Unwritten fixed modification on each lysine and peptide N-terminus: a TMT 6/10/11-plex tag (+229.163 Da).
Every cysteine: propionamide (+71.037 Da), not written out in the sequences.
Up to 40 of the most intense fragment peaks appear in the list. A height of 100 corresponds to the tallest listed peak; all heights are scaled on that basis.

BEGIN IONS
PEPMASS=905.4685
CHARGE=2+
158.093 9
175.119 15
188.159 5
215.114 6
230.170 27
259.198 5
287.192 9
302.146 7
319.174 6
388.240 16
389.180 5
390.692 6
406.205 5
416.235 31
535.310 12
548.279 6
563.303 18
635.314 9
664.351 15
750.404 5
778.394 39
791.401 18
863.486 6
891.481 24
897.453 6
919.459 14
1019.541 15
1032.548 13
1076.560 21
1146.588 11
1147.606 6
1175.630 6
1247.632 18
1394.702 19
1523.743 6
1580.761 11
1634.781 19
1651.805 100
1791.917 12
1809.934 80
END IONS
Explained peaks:
| m/z | ion |
|---|---|
| 175.119 | y1 |
| 319.174 | y3 |
| 406.205 | y4 |
| 548.279 | y6 |
| 635.314 | y7 |
| 791.401 | y9 |
| 919.459 | y10 |
| 1032.548 | y11 |
| 1146.588 | y12 |
| 1247.632 | y13 |
| 1394.702 | y14 |
| 1523.743 | y15 |
| 287.192 | b1 |
| 416.235 | b2 |
| 563.303 | b3 |
| 664.351 | b4 |
| 778.394 | b5 |
| 891.481 | b6 |
| 1019.541 | b7 |
| 1076.560 | b8 |
| 1175.630 | b9 |
| 158.093 | y1-17 |
| 215.114 | y2-17 |
| 302.146 | y3-17 |
| 389.180 | y4-17 |
| 259.198 | a1 |
| 388.240 | a2 |
| 535.310 | a3 |
| 750.404 | a5 |
| 863.486 | a6 |
| 1809.934 | precursor |
| 230.170 | intact tag |
Assignment: GEFTNLQGVSAASSGR
Chance of being right: 0.99
Runners-up: none found
PTMs: only the fixed ones
Elemental formula: C73[13C]4H125N22[15N]O27
Share of listed intensity explained: 75%
Bond coverage: 13 of 15
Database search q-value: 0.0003
From protein: Tripartite motif-containing protein 3 (Trim3, Q9R1R2)
Taxon: Mus musculus

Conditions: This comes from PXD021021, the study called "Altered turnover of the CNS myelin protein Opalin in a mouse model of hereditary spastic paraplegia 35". Biological source: Mus musculus. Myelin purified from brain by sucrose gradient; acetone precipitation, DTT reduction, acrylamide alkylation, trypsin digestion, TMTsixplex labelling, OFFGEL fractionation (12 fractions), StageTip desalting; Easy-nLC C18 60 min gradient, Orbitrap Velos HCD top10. The sample: material: brain myelin; mixed conditions: wild type and FA2H knockout at 6, 13 and 17 months. Proteolysis: trypsin. Measurements were performed with LTQ Orbitrap Velos as the instrument. Charge deconvolution was applied to those fragments whose charge was readable.